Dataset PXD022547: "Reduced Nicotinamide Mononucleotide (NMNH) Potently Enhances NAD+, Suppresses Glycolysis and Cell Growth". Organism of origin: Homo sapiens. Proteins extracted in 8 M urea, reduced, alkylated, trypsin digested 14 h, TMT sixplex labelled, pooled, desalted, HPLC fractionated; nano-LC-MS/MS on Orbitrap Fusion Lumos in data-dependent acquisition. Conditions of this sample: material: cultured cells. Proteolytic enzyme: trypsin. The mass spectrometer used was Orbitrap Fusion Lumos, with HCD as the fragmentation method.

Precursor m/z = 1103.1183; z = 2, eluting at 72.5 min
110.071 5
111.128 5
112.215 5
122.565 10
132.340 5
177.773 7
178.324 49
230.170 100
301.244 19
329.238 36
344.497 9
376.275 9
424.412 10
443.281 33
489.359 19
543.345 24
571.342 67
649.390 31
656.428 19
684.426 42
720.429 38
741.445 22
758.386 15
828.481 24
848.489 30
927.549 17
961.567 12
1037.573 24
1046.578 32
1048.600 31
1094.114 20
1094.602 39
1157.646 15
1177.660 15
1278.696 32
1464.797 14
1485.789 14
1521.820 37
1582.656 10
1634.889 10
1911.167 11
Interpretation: (+229.16)-VNQIGSVTESLQAC(+57.02)K(+229.16)L (likely, 65%) or (+229.16)-VNQIGSVTESIQAC(+57.02)K(+229.16)L (unlikely, 35%)
The I/L forms fit the peaks equally well.
Measured neutral mass: 2204.222 Da
Interpreted peaks (first sequence): intact tag = 230.17 | b3 = 571.34 | b4 = 684.43 | p-NH3^2+ = 1094.60 | y4 = 720.43 | y12 = 1521.82 | b1 = 329.24 | b2 = 443.28 | y9 = 1278.70 | y3 = 649.39 | y7 = 1048.60 | y5 = 848.49 | b15^2+ = 1037.57 | a3 = 543.35 | b6 = 828.48 | b5 = 741.45 | p-H2O^2+ = 1094.11 | a1 = 301.24 | y2 = 489.36 | a4 = 656.43 | b7 = 927.55 | b9 = 1157.65 | y8 = 1177.66 | y11 = 1464.80 | y6 = 961.57 | y13 = 1634.89